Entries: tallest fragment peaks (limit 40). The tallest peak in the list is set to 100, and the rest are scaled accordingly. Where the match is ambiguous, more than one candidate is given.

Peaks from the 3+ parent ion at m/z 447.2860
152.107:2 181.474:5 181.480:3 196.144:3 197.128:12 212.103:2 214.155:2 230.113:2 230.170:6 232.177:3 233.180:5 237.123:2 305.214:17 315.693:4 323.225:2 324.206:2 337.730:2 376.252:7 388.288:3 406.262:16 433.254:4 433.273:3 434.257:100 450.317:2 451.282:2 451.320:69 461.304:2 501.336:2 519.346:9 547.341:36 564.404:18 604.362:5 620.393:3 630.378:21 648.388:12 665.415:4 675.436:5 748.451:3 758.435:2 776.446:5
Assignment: [TMTpro]-ETLAGLK[TMTpro] (confidence 0.80) or [TMTpro]-ELTAGLK[TMTpro] (confidence 0.10)
Precursor neutral mass: 1338.836 Da
Labelled peaks (top candidate): intact tag (305.214), a1 (406.262), b1 (434.257), y1 (451.320), y2 (564.404), a3 (620.393), b3-H2O (630.378), b3 (648.388), y4-NH3 (675.436), a5 (748.451), b5-H2O (758.435), b5 (776.446)

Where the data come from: The study's record names Homo sapiens and Mus musculus. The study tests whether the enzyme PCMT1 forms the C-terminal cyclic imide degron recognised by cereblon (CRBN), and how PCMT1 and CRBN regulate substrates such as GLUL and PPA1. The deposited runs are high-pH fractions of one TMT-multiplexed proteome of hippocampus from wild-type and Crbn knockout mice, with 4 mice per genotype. Digestion of the proteins employed trypsin. Precursors were fragmented using HCD; instrument: Orbitrap Eclipse.